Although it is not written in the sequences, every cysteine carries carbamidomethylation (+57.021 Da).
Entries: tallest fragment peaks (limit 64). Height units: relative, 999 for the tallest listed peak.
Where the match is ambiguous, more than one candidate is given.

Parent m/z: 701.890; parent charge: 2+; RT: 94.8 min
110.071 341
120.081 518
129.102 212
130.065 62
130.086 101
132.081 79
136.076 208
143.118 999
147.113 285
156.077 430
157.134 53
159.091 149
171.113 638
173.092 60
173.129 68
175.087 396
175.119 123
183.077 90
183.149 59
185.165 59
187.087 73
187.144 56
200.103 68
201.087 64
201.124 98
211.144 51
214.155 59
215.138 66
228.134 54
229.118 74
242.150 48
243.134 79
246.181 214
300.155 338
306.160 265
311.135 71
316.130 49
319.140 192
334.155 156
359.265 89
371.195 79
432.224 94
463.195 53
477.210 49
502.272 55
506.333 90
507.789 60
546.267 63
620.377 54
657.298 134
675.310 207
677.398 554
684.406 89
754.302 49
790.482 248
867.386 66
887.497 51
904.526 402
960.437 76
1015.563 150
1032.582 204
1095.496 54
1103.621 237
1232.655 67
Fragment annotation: F immonium at 120.081, y1-18 at 129.102, y1-17 at 130.086, a2 at 143.118, y1 at 147.113, b2 at 171.113, internal EA-28 at 173.092, internal EA-18 at 183.077, internal AQ at 200.103, internal EA at 201.087, internal LE-28 at 215.138, internal NL at 228.134, internal LE at 243.134, y2 at 246.181, b3 at 300.155, internal GNF at 319.140, y3 at 359.265, b4 at 371.195, internal LGNF at 432.224, y4 at 506.333, y5 at 620.377, y6 at 677.398, y7 at 790.482, y8-17 at 887.497, y8 at 904.526, y9-17 at 1015.563, y9 at 1032.582, y10 at 1103.621, y11 at 1232.655
Ranking:
1. GLEAQNLGNFIVK (very high)
Modified residues: none
Formula: C63H103N17O19
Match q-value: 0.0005
Protein: Regulator of G-protein signaling 9 (RGS9, O46469)
Organism: Bos taurus
Termini: one end was not made by the enzyme
Residues the ladder does not order: G1-L2

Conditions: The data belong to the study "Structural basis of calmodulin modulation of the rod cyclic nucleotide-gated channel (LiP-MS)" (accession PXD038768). The material is from Bos taurus. Recorded for this sample: material: rod outer segment membranes. Proteins were subjected to digestion with trypsin. The mass spectrometer used was Orbitrap Exploris 480, with HCD as the fragmentation method.